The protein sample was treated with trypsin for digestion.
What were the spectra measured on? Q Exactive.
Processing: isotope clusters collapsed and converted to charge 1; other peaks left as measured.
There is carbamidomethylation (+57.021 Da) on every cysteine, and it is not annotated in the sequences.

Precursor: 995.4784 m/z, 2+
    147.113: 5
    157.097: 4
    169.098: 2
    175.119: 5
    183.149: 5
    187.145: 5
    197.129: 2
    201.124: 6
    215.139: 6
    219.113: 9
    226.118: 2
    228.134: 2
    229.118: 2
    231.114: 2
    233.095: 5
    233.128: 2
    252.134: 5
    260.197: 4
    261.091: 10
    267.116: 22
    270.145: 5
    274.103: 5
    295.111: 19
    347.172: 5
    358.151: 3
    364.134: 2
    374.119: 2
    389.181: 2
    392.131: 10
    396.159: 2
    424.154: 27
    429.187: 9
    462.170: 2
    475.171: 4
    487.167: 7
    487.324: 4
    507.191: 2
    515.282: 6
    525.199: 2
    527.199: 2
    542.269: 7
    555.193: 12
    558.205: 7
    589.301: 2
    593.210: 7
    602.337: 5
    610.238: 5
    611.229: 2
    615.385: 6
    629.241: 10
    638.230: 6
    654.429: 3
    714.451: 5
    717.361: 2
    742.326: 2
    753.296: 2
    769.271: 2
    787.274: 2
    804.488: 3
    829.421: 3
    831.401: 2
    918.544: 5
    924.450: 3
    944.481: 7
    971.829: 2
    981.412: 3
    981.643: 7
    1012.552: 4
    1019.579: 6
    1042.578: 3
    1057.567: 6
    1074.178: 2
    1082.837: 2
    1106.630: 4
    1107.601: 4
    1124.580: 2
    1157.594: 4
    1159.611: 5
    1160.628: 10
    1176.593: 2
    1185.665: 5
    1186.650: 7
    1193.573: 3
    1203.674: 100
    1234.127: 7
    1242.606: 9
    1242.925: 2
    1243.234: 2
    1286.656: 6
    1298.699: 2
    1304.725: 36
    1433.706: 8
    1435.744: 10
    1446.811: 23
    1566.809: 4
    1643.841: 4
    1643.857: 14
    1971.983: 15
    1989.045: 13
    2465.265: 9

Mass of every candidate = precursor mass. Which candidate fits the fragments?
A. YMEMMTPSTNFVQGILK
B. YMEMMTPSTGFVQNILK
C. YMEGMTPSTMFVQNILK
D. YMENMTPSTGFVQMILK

Option B: YMEMMTPSTGFVQNILK. b and y ions matched: 15 for A, 17 for B, 8 for C and 5 for D.

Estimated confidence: confident, 99%
Fragment annotation: 1203.674 (y11); 1304.725 (y12); 424.154 (b3); 267.116 (a2); 295.111 (b2); 555.193 (b4); 261.091 (internal ME); 1435.744 (y13); 392.131 (internal MEM); 1186.650 (y11-17); 615.385 (y5); 1019.579 (y9); 602.337 (y11^2); 918.544 (y8); 233.095 (internal MT); 147.113 (y1); 714.451 (y6); 1185.665 (y11-18); 260.197 (y2); 1106.630 (y10); 487.324 (y4); 1566.809 (y14); 396.159 (a3); 527.199 (a4); 589.301 (internal PSTGFV); 364.134 (internal MMT); 374.119 (internal MEM-18); 787.274 (b6); 769.271 (b6-18); 228.134 (internal VQ)